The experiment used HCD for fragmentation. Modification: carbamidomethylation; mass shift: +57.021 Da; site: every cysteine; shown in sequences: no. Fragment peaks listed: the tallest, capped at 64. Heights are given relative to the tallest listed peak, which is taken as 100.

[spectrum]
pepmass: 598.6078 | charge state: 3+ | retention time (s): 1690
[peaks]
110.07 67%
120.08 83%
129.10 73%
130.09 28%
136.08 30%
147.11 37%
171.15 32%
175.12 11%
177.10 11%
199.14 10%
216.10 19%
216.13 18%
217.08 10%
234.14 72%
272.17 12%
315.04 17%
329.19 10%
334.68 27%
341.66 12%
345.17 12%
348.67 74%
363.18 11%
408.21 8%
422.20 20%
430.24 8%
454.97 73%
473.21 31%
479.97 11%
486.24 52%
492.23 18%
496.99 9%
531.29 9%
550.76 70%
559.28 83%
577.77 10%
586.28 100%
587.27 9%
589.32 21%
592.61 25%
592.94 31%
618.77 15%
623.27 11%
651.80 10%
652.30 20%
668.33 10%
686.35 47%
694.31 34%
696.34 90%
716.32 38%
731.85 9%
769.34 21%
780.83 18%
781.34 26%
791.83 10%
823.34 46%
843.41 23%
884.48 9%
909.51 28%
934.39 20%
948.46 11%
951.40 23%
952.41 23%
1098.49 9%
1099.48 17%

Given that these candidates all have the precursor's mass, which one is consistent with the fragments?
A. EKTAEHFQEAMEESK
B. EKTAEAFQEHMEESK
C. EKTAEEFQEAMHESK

It's A: EKTAEHFQEAMEESK. Matched b and y ion counts: 19 for A, 9 for B and 5 for C.

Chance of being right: 98%
Fragment assignments: 110.07 imm. H; 120.08 imm. F; 129.10 y1-H2O; 130.09 y1-NH3; 147.11 y1; 216.13 y2-H2O; 217.08 int. ES; 234.14 y2; 345.17 y3-H2O; 348.67 b6++; 363.18 y3; 422.20 b7++; 486.24 b8++; 492.23 y4; 550.76 b9++; 577.77 b10-NH3++; 586.28 b10++; 592.61 parent-H2O+++; 592.94 parent-NH3+++; 623.27 y5; 651.80 b11++; 668.33 a6; 694.31 y6; 696.34 b6; 716.32 b12++; 780.83 b13++; 781.34 b13++ 13C; 823.34 y7; 843.41 b7; 934.39 y8-NH3; 951.40 y8; 952.41 y8 13C; 1098.49 y9